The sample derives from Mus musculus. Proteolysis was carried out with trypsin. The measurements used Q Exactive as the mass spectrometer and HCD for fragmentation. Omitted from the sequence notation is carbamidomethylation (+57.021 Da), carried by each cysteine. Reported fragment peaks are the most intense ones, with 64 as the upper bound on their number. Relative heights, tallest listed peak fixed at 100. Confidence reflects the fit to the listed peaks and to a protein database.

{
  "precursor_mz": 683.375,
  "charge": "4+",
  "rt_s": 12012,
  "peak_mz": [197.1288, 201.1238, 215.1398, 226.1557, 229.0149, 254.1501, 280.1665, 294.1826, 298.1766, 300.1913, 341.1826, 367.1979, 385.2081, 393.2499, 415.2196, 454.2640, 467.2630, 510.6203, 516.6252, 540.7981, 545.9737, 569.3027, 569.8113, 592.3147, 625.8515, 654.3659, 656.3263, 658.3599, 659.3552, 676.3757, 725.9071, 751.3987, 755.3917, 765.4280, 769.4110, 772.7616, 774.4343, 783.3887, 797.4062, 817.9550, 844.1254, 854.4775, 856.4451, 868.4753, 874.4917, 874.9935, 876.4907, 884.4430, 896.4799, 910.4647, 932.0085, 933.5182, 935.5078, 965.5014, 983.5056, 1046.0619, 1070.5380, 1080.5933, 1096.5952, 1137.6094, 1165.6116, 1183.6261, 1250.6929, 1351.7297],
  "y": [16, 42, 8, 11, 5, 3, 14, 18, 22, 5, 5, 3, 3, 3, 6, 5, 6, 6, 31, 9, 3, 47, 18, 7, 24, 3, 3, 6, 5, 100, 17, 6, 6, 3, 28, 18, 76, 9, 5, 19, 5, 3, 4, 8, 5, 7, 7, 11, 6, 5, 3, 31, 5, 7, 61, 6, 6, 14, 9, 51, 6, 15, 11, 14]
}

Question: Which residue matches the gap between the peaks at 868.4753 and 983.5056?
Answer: Gap: 115.0303 | Match: aspartate (D) | Residue mass: 115.0269

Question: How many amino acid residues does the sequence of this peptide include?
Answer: It has 25 residues.

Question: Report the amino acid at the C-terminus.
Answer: K = lysine.

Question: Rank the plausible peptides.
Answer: SLVDPKDIDLSPVTIGFGSIPREFK, 0.99

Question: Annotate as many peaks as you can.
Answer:
197.13	internal PV
201.12	b2+
215.14	internal TI
226.16	internal PK
280.17	internal LSP-H2O
294.18	y2+
298.18	internal LSP
300.19	b3+
341.18	internal DPK
385.21	internal SPVT
415.22	b4+
454.26	internal PKDI
467.26	y8++
516.63	y14+++
540.80	y9++
569.30	y10++
592.31	b11++
625.85	y11++
658.36	y5-H2O+
676.38	y5+
725.91	y13++
755.39	b7+
765.43	y14-H2O++
772.76	y21+++
774.43	y14++
817.96	y15++
844.13	y23+++
868.48	b8+
874.49	y16++
874.99	y16++ isotope
876.49	y7+
932.01	y17++
933.52	y8+
965.50	b9-H2O+
983.51	b9+
1046.06	y19++
1080.59	y9+
1096.60	b10+
1137.61	y10+
1165.61	b11-H2O+
1183.63	b11+
1250.69	y11+
1351.73	y12+

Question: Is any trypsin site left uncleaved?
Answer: Cleavage did not occur after K6 and R22; the total is 2.